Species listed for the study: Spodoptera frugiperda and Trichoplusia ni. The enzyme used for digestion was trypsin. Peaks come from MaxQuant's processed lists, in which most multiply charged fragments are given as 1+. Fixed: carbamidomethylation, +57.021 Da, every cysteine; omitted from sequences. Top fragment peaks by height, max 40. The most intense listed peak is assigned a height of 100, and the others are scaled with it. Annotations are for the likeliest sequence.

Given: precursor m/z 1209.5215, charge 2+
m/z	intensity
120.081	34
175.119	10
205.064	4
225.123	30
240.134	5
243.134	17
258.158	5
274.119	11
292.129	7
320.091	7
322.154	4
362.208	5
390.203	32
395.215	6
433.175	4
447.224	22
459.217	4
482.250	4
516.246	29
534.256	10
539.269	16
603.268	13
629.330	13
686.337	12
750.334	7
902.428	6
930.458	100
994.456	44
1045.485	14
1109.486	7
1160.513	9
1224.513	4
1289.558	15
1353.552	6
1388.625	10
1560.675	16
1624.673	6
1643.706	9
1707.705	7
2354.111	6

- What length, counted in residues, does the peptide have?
  Number of residues: 21.

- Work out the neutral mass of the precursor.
  The m/z less the proton mass (1.00728), all multiplied by 2, is 2417.028 Da.

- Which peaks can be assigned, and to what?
  175.119: y1 +R, 322.154: y2 +M(ox), 459.217: y3 +H, 603.268: y5 +GS, 750.334: y6 +F, 994.456: y8 +PF, 1109.486: y9 +D, 1224.513: y10 +D, 1353.552: y11 +E, 1624.673: y14 +GDV, 243.134: b2 +(ac)-SL, 390.203: b3 +F, 447.224: b4 +G, 534.256: b5 +S, 258.158: y2-64, 395.215: y3-64, 482.250: y4-64, 539.269: y5-64, 686.337: y6-64, 930.458: y8-64, 1045.485: y9-64, 1160.513: y10-64, 1289.558: y11-64, 1388.625: y12-64, 1560.675: y14-64, 1707.705: y15-64, 225.123: b2-18, 516.246: b5-18, 629.330: b6-18, 902.428: b9-64, 362.208: a3, 205.064: int M(ox)G, 274.119: int FGS-18, 292.129: int FGS, 320.091: int M(ox)GD, 433.175: int LM(ox)GD, 120.081: F immonium

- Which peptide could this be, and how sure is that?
  (ac)-SLFGSLM(ox)GDVEDDPFFGSHM(ox)R - almost certain

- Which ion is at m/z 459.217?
  The identity of the m/z 459.217 peak is y3: the last 3 residues (HMR), charge 1+.

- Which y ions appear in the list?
  y1, y2, y3, y5, y6, y8, y9, y10, y11 and y14.